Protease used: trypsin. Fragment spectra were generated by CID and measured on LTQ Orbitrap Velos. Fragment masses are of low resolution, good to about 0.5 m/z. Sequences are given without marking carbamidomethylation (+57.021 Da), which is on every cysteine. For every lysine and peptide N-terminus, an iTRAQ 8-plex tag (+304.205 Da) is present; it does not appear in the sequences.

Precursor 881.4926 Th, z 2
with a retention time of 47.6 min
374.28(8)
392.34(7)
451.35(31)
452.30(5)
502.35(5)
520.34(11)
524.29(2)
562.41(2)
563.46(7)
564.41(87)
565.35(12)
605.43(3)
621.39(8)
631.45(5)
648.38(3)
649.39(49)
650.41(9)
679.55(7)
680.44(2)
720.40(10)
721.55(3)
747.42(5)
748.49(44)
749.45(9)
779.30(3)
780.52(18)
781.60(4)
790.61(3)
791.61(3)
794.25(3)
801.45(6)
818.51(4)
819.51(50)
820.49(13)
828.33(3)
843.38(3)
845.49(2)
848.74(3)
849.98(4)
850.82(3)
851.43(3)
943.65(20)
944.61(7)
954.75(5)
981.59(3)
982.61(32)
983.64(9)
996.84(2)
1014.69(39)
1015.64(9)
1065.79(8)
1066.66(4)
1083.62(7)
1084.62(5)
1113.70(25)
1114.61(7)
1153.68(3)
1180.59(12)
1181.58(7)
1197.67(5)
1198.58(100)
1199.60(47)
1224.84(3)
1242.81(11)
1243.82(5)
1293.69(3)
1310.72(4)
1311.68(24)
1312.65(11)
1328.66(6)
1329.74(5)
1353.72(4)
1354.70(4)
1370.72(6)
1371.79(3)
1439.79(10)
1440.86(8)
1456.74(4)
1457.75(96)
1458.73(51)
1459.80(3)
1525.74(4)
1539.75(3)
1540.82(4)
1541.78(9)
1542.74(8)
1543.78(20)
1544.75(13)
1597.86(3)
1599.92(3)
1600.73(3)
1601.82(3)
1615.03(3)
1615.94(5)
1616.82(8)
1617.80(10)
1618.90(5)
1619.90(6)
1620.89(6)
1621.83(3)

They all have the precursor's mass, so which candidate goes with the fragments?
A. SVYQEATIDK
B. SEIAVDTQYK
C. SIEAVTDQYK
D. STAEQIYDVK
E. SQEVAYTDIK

E = SQEVAYTDIK. Ion matches (b and y): 9 for A, 7 for B, 5 for C, 7 for D and 19 for E.

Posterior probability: 0.99
What each peak is: 392.34 [b1], 451.35 [y1], 452.30 [y1 iso1], 502.35 [b2-18], 520.34 [b2], 564.41 [y2], 565.35 [y2 iso1], 621.39 [a3], 631.45 [b3-18], 649.39 [b3], 650.41 [b3 iso1], 679.55 [y3], 680.44 [y3 iso1], 720.40 [a4], 748.49 [b4], 749.45 [b4 iso1], 780.52 [y4], 781.60 [y4 iso1], 801.45 [b5-18], 819.51 [b5], 820.49 [b5 iso1], 943.65 [y5], 944.61 [y5 iso1], 982.61 [b6], 983.64 [b6 iso1], 1014.69 [y6], 1015.64 [y6 iso1], 1083.62 [b7], 1084.62 [b7 iso1], 1113.70 [y7], 1114.61 [y7 iso1], 1180.59 [b8-18], 1198.58 [b8], 1199.60 [b8 iso1], 1242.81 [y8], 1243.82 [y8 iso1], 1293.69 [b9-18], 1311.68 [b9], 1312.65 [b9 iso1], 1353.72 [y9-17], 1370.72 [y9], 1371.79 [y9 iso1]